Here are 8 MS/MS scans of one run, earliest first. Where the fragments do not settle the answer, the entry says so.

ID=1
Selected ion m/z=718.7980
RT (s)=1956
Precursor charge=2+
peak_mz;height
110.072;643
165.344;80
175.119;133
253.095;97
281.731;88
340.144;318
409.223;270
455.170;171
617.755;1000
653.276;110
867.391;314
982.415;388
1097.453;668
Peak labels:
  175.119 y1 +R
  409.223 y3 +YA
  867.391 y7
  982.415 y8 +D
  1097.453 y9 +D
  617.755 y10^2 +H
  653.276 y11^2 +A
  340.144 b3 +MAH
  455.170 b4 +D
  253.095 internal-HD
  110.072 imm H
Assignment: MAHDDSQQDYAR, probability 0.99

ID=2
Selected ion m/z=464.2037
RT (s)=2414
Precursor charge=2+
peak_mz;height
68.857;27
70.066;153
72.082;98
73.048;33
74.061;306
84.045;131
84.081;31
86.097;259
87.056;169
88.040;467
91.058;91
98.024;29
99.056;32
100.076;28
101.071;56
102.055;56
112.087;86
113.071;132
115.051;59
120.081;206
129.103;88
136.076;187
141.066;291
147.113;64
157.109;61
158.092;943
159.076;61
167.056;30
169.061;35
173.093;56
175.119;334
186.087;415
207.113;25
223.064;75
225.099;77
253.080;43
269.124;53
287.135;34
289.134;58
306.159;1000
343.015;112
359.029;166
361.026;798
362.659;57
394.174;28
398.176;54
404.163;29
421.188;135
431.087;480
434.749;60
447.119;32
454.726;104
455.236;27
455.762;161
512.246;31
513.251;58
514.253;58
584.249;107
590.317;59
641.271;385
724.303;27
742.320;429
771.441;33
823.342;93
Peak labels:
  175.119 y1 +R
  306.159 y2 +M
  421.188 y3 +D
  584.249 y4 +Y
  641.271 y5 +G
  742.320 y6 +T
  186.087 b2 +NA
  287.135 b3 +T
  157.109 y1-H2O
  289.134 y2-NH3
  404.163 y3-NH3
  724.303 y6-H2O
  362.659 y6-H2O^2
  398.176 y7-H2O^2
  169.061 b2-NH3
  269.124 b3-H2O
  87.056 a1
  158.092 a2
  141.066 internal-TG-H2O
  159.076 internal-TG
  173.093 internal-AT
  74.061 imm T
  88.040 imm D
  112.087 imm R-NH3
  136.076 imm Y
Assignment: NATGYDMR, probability 0.99

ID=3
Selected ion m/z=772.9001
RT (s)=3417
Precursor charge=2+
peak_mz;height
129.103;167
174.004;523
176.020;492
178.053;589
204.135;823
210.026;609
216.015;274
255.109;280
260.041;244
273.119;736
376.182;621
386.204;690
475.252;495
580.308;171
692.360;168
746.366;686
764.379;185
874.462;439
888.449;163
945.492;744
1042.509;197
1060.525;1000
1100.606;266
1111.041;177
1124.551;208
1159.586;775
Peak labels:
  204.135 y2 +GK
  376.182 y4 +GD
  475.252 y5 +V
  746.366 y8 +GDV
  874.462 y9 +K
  945.492 y10 +A
  1060.525 y11 +D
  1159.586 y12 +V
  580.308 y12^2
  273.119 b3 +GSQ
  386.204 b4 +L
  129.103 y1-H2O
  1042.509 y11-H2O
  692.360 y14-NH3^2
  255.109 b3-H2O
  764.379 prec-NH3^2
Assignment: GSQLVDAKGDVVGDGK, probability 0.99

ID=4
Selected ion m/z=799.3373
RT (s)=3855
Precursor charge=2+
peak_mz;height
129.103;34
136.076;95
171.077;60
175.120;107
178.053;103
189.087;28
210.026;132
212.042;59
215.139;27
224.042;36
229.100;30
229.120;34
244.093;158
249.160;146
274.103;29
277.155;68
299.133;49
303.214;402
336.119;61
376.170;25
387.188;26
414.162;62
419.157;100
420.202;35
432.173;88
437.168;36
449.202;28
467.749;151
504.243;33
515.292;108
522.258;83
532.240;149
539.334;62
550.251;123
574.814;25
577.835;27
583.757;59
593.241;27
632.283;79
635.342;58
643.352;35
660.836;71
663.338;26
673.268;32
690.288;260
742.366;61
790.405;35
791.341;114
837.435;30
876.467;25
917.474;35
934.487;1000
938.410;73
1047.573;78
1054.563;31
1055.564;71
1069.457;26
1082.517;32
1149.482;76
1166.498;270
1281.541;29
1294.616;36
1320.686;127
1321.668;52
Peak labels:
  593.241 y5
  690.288 y6 +P
  791.341 y7 +T
  938.410 y8 +F
  1069.457 y9 +M
  1166.498 y10 +P
  583.757 y10^2
  1281.541 y11 +D
  189.087 b2 +ST
  432.173 b4 +QD
  673.268 y6-NH3
  1149.482 y10-NH3
  171.077 b2-H2O
  299.133 b3-H2O
  414.162 b4-H2O
  376.170 internal-PMF
Assignment: STQDPMFTPKGC(cam)DN, probability 0.99
Likely interfering peptide: IYGDTIPGHQPDKR/2 at m/z 798.91, with y1 175.120, b2 277.155, y2 303.214, b5 550.251, y5 643.352, b6 663.338, y7 837.435, y8 934.487, y9 1047.573, b12 1294.616

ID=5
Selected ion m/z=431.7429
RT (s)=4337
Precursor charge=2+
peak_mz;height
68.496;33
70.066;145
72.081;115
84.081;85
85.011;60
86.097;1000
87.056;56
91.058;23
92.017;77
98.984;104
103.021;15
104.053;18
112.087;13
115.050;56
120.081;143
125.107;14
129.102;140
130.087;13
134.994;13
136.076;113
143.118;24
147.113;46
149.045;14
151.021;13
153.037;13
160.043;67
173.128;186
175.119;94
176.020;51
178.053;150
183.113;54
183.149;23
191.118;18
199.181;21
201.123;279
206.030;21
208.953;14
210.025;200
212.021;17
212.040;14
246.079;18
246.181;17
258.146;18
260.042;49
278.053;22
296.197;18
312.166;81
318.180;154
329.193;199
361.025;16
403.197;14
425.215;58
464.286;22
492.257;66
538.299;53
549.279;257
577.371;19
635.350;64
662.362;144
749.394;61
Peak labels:
  175.119 y1 +R
  329.193 y3 +PG
  492.257 y4 +Y
  549.279 y5 +G
  662.362 y6 +L
  749.394 y7 +S
  201.123 b2 +LS
  312.166 y3-NH3
  183.113 b2-H2O
  296.197 b3-H2O
  173.128 a2
  258.146 internal-SLG
  70.066 imm P
  86.097 imm L/I
  112.087 imm R-NH3
  136.076 imm Y
Assignment: LSLGYPGR, probability 0.99

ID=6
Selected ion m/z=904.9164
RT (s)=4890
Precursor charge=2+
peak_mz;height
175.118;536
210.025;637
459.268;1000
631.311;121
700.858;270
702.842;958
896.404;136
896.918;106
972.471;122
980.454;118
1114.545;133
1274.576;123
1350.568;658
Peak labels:
  175.118 y1 +R
  459.268 y5
  631.311 y7 +GD
  702.842 y14^2
  1350.568 b13
  972.471 y10-NH3
  1114.545 y12-NH3
  1274.576 y13-NH3
  896.404 prec-NH3^2
Assignment: AMSDLC(cam)AAAMRGDAAAAR, probability 0.60

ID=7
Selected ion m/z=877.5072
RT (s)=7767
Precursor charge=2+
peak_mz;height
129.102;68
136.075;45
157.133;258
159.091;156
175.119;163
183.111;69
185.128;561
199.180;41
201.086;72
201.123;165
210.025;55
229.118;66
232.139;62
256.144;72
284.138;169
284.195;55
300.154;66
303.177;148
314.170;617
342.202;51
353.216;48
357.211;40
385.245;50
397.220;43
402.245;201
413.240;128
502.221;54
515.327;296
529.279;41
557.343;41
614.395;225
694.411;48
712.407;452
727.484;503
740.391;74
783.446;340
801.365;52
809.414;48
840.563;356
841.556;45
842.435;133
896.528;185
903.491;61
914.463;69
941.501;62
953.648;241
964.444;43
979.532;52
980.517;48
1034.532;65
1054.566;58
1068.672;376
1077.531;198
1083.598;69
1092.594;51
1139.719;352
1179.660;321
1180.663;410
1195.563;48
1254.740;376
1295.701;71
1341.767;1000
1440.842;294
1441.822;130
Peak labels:
  175.119 y1 +R
  232.139 y2 +G
  303.177 y3 +A
  402.245 y4 +V
  515.327 y5 +L
  614.395 y6 +V
  727.484 y7 +L
  840.563 y8 +I
  953.648 y9 +L
  1068.672 y10 +D
  1139.719 y11 +A
  1254.740 y12 +D
  1341.767 y13 +S
  1440.842 y14 +V
  185.128 b2 +LA
  314.170 b3 +E
  413.240 b4 +V
  801.365 b8
  712.407 y14-NH3^2
  157.133 a2
  385.245 a4
  201.086 internal-AE
  201.123 internal-EV-CO
  229.118 internal-EV
  284.195 internal-LVA
  300.154 internal-AEV
  342.202 internal-DLI
Assignment: LAEVSDADLILVLVAGR, probability 0.99

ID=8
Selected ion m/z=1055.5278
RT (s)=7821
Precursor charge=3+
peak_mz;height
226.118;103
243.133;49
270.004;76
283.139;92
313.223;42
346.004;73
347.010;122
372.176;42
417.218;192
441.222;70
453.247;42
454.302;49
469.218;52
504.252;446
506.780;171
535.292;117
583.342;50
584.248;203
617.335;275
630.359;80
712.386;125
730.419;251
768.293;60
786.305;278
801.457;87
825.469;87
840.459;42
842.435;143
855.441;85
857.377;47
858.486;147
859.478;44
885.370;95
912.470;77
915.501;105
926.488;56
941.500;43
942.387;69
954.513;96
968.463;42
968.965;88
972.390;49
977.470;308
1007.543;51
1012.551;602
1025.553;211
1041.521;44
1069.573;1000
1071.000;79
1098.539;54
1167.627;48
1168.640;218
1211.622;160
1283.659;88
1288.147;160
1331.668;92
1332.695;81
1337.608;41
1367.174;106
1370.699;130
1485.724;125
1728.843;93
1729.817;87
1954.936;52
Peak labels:
  417.218 y4
  504.252 y5 +S
  617.335 y6 +L
  730.419 y7 +L
  801.457 y8 +A
  915.501 y10 +GG
  1012.551 y11 +P
  506.780 y11^2
  1069.573 y12 +G
  535.292 y12^2
  1168.640 y13 +V
  1283.659 y14 +D
  1370.699 y15 +S
  1485.724 y16 +D
  977.470 y20^2
  454.302 b5
  583.342 b6 +E
  712.386 b7 +E
  825.469 b8 +I
  954.513 b9 +E
  1025.553 b10 +A
  1211.622 b11 +W
  840.459 y9-H2O
  968.463 y20-H2O^2
  968.965 y20-NH3^2
  1007.543 b10-H2O
  226.118 internal-PQ
  243.133 internal-LE
  283.139 internal-PQG
  372.176 internal-LEE
  469.218 internal-WPQG
  584.248 internal-PQGWD
Assignment: AVGLLEEIEAWPQGWDSDVGPGGALLSGGQR, probability 0.99

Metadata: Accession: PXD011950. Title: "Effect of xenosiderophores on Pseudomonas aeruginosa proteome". The analysed material came from Pseudomonas aeruginosa PAO1. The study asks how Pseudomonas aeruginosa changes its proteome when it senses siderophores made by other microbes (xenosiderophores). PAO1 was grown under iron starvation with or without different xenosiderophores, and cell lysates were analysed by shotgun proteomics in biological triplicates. The enzyme used for digestion was trypsin. Spectrometer: Q Exactive.